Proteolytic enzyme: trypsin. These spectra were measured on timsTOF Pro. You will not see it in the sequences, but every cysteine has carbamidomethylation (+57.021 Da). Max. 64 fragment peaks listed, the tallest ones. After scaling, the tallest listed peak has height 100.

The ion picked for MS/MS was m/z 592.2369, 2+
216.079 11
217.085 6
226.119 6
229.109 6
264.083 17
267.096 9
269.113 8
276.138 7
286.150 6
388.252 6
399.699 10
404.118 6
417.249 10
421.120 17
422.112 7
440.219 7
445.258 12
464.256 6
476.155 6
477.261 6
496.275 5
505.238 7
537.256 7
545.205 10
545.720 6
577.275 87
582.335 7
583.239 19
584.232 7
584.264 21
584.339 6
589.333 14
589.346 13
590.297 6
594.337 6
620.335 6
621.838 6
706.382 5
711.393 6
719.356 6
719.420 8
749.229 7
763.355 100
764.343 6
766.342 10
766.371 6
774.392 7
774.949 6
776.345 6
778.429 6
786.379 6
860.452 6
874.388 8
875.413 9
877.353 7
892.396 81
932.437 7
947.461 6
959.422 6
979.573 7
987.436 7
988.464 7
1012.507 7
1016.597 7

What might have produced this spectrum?
CMEWCLER
Confidence in the match: 98%

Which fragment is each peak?
417.249  y3 +LER
577.275  y4 +C
763.355  y5 +W
892.396  y6 +E
421.120  b3 +CME
286.150  y2-H2O
874.388  y6-H2O
264.083  a2
476.155  int. EWC

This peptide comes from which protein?
Alpha-2-macroglobulin domain-containing protein (JYZ213_LOCUS30189, A0A815AWA3, Adineta steineri), residues 1715 to 1722; the same sequence is also encoded elsewhere (other genes: 4).

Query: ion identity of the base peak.
The m/z 763.355 peak is y5, meaning the last 5 residues (WCLER), charge 1+.